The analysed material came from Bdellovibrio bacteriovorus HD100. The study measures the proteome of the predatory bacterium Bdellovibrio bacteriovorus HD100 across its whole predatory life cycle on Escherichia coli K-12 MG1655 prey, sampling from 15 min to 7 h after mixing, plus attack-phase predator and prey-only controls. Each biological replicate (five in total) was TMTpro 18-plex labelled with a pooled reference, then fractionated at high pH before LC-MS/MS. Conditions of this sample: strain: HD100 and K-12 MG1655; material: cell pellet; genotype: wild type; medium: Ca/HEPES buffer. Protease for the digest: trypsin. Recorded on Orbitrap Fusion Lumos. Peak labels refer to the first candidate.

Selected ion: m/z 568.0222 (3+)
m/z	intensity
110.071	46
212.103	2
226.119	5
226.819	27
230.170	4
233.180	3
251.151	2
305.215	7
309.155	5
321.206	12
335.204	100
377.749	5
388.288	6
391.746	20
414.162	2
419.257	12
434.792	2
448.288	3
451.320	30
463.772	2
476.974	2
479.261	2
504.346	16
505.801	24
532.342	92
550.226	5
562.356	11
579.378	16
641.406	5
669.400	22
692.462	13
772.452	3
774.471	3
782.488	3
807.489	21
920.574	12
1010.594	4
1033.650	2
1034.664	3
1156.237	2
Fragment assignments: 110.071 = imm. H | 251.151 = internal-IH | 305.215 = cleaved tag | 335.204 = b4(2+) | 391.746 = b5(2+) | 419.257 = b2 | 448.288 = b6(2+) | 451.320 = y1 | 479.261 = internal-HIID | 504.346 = a3 | 505.801 = b7(2+) | 532.342 = b3 | 579.378 = y2 | 641.406 = a4 | 669.400 = b4 | 692.462 = y3 | 782.488 = b5 | 807.489 = y4 | 920.574 = y5 | 1010.594 = b7 | 1033.650 = y6
Peptide call: (tmtpro)-GGIHIIDLQK(tmtpro) [secure]
PTMs: a TMTpro tag on the N-terminus and a TMTpro tag on K10
Matched intensity: 82%
Bond coverage: 8 of 9
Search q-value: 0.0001
Organism: Bdellovibrio bacteriovorus